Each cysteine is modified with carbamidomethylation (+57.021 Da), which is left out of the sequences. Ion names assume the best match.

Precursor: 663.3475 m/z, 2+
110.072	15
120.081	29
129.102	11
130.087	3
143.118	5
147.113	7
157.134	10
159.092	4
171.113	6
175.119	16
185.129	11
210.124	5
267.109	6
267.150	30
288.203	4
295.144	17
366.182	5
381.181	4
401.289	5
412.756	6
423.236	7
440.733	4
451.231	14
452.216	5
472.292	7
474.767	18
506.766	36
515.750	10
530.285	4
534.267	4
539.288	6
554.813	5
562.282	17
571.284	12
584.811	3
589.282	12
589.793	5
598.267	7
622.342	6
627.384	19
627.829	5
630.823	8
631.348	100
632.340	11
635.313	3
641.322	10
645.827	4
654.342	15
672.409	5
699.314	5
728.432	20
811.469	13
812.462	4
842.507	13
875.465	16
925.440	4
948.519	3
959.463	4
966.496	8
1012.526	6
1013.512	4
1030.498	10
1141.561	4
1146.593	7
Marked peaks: {"175.119": "y1 +R", "288.203": "y2 +L", "401.289": "y3 +I", "627.384": "y5 +PE", "728.432": "y6 +T", "875.465": "y7 +M(+15.99)", "1012.526": "y8 +H", "506.766": "y8++", "1141.561": "y9 +E", "571.284": "y9++", "627.829": "y10++ +L", "185.129": "b2 +AL", "451.231": "b4 +EH", "598.267": "b5 +M(+15.99)", "699.314": "b6 +T", "811.469": "y7-CH4SO", "474.767": "y8-CH4SO++", "539.288": "y9-CH4SO++", "562.282": "y9-H2O++", "534.267": "b5-CH4SO", "635.313": "b6-CH4SO", "157.134": "a2", "423.236": "a4", "631.348": "p-CH4SO++", "654.342": "p-H2O++", "110.072": "imm(H)"}
Peptide: ALEHM(+15.99)TPEILR, high, 99%
Monoisotopic mass: 1324.6809 Da
Error: -0.4 ppm
Backbone bonds with an ion: 9 of 10
Measured neutral mass: 1324.680 Da

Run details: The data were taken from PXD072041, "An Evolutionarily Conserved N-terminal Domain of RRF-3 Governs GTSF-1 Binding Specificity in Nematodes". Organisms in this study: Caenorhabditis briggsae and Pristionchus pacificus. Sample details: material: whole animals (gravid adults); genotype: wild type; treatment: IgG control (rabbit IgG); time: adult; extract: immunoprecipitation. Digestion of the proteins employed trypsin. Note that the data were acquired on Q Exactive Plus with HCD fragmentation.